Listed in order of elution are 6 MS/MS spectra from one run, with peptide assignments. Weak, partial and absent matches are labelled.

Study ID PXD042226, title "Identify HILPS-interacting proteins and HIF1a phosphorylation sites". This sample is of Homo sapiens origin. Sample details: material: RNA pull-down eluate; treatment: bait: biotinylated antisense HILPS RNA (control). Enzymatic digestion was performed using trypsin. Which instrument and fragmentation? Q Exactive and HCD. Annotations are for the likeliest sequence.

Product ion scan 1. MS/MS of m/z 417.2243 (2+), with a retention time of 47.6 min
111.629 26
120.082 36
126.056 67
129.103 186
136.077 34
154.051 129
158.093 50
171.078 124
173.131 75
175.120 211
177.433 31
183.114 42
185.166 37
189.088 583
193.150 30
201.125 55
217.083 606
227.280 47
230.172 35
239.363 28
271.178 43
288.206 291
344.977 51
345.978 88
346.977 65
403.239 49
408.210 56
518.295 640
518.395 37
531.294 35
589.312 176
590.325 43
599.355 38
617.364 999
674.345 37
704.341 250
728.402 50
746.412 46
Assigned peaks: -
Rank 1: no peptide assigned
Measured neutral mass: 832.434 Da

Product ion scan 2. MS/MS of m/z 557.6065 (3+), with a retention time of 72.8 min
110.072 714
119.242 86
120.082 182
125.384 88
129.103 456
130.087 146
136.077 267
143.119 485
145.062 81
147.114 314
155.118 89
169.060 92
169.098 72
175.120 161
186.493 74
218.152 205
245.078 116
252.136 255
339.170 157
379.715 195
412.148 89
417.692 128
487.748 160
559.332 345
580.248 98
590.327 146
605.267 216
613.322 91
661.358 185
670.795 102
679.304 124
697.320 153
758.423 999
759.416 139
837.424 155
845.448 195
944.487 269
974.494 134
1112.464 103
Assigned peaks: 110.07 Imm-H, 129.10 y1-H2O, 130.09 y1-NH3, 136.08 Imm-Y, 147.11 y1, 169.06 b2-NH3, 218.15 y2, 412.15 b4, 417.69 b8²⁺, 487.75 y8²⁺, 559.33 y5, 580.25 b6-H2O, 605.27 b11²⁺, 670.80 b12²⁺, 679.30 b7-H2O, 697.32 b7, 837.42 y7, 974.49 y8, 1112.46 b10
Rank 1: QGD[Dehydrated]EVSVHYDPMIAK, 55%; or QGDEVS[Dehydrated]VHYDPMIAK, 20%; or QGDE[Dehydrated]VSVHYDPMIAK, 15%
The doubt is over which residue is modified.
Measured neutral mass: 1669.798 Da

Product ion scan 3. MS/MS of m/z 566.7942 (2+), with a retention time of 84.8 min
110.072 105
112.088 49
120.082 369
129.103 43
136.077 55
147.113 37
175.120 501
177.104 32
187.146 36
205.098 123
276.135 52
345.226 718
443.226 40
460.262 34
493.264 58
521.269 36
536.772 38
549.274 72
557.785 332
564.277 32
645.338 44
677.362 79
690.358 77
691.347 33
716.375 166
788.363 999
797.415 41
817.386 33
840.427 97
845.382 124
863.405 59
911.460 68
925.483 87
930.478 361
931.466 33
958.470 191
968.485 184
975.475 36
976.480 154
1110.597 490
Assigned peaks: 112.09 Imm-R-NH3, 120.08 Imm-F, 136.08 Imm-Y, 175.12 y1, 177.10 a2, 205.10 b2, 276.14 b3, 345.23 y3, 493.26 y9²⁺, 557.79 precursor-H2O²⁺, 564.28 y5-NH3, 677.36 y6-NH3, 788.36 b7, 817.39 a8, 840.43 y7-NH3, 845.38 b8, 911.46 y8-NH3, 930.48 a9, 958.47 b9, 968.49 y9-NH3
Rank 1: FGAYIVDGLR, carrying a sodium ion in place of a proton (+21.982 Da) at an undetermined site, 90%
Measured neutral mass: 1131.574 Da

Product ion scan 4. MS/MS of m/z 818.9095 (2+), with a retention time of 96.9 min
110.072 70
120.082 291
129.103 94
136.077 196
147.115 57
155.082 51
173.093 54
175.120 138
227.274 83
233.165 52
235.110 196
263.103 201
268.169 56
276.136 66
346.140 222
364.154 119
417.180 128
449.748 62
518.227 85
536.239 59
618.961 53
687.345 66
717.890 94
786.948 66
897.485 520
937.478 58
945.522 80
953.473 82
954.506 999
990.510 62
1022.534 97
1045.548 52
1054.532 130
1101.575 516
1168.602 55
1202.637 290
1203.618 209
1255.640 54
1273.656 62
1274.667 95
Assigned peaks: 120.08 Imm-F, 155.08 internal GP, 173.09 internal TA, 175.12 y1, 235.11 a2, 263.10 b2, 268.17 internal GPL, 346.14 b3-H2O, 364.15 b3, 417.18 b4-H2O, 518.23 b5-H2O, 536.24 b5, 687.35 y6, 897.49 y8, 937.48 y9-NH3, 954.51 y9, 1101.58 y10, 1202.64 y11, 1255.64 y12-H2O, 1273.66 y12, 1274.67 y12 iso1
Rank 1: DFTATFGPLD[Dehydrated]SLNTR, 50%; or DFTATFGPLDSLNT[Dehydrated]R, 20%; or DFTATFGPLDS[Dehydrated]LNTR, 15%
The doubt is over which residue is modified.
Measured neutral mass: 1635.804 Da

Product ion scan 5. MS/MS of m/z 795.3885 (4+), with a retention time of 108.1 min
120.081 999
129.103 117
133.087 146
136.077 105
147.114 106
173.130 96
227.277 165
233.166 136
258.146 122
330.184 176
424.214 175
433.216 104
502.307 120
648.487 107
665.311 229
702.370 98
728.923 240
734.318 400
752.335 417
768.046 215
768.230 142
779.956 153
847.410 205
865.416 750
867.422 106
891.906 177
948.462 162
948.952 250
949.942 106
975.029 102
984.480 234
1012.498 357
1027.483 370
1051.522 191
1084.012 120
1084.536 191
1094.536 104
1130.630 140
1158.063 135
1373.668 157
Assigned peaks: 120.08 Imm-F, 129.10 y1-H2O, 136.08 Imm-Y, 147.11 y1, 258.15 y2-NH3, 424.21 b7-H2O²⁺, 433.22 b7²⁺, 502.31 y4, 665.31 b5, 734.32 b6-H2O, 752.34 b6, 847.41 b7-H2O, 865.42 b7, 891.91 y14²⁺, 948.46 y15²⁺, 1012.50 b8, 1027.48 y17²⁺, 1051.52 y8, 1084.01 y18²⁺, 1373.67 y11
Rank 1: H[Carbamidomethyl]NQVESIFLSAIDMYGHQFC[Carbamidomethyl]IENLQK, 15%; or [Carbamidomethyl]-HNQVESIFLSAIDMYGHQFC[Carbamidomethyl]IENLQK, 15%; or HNQVE[Carbamidomethyl]SIFLSAIDMYGHQFC[Carbamidomethyl]IENLQK, 5%
The doubt is over which residue is modified.
Measured neutral mass: 3177.525 Da

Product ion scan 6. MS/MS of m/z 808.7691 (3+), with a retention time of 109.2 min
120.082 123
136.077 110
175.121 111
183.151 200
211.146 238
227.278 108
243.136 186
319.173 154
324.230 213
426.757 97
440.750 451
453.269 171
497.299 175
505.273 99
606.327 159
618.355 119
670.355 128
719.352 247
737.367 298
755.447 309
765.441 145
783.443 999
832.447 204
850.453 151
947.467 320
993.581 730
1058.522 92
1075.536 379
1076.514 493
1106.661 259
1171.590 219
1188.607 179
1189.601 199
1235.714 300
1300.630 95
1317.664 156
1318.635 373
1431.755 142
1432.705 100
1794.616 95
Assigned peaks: 175.12 y1, 183.15 internal LP-CO, 211.15 internal LP, 243.14 internal LE, 319.17 y3, 324.23 internal LPL, 440.75 b8²⁺, 497.30 b9²⁺, 505.27 y5, 606.33 y6, 618.36 b11²⁺, 670.36 b6, 719.35 y7-H2O, 737.37 y7, 755.45 a7, 765.44 b7-H2O, 783.44 b7, 832.45 y8-H2O, 850.45 y8, 947.47 y9-H2O, 993.58 b9, 1058.52 y10-H2O, 1076.51 y10, 1106.66 b10, 1171.59 y11-H2O, 1189.60 y11, 1235.71 b11, 1300.63 y12-H2O, 1318.64 y12, 1431.76 y13
Rank 1: TLRDPSLPLLELQ[Ammonia-loss]DIMTSVSGR, 75%
Measured neutral mass: 2423.285 Da